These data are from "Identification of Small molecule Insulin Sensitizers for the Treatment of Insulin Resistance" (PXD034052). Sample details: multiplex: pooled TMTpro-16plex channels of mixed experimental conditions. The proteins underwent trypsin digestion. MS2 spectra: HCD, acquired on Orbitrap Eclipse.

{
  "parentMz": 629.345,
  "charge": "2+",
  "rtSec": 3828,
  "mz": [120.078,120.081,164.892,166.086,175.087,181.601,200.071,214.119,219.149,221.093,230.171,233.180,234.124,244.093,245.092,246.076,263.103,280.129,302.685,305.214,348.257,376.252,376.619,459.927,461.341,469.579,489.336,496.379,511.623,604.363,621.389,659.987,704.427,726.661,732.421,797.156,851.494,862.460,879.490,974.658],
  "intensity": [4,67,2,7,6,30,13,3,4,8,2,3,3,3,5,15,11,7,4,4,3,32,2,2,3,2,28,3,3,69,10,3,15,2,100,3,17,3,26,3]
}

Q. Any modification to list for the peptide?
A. Yes. On the peptide: a TMTpro tag on the N-terminus.

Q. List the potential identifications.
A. [TMTpro]-ALDQFVNF
ID confidence: secure
Could also be: none

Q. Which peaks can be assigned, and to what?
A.
ion	m/z
immonium F	120.081
y1	166.086
int VN	214.119
int DQ	244.093
y2-NH3	263.103
y2	280.129
cleaved tag	305.214
a1	348.257
b1	376.252
a2	461.341
b2	489.336
b3	604.363
a4	704.427
b4	732.421
a5	851.494
b5-NH3	862.460
b5	879.490

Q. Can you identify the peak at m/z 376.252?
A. You are looking at b1 at m/z 376.252, which corresponds to the first residue (A), charge 1+.

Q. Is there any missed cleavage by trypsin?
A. None.

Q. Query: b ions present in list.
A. b1, b2, b3, b4 and b5.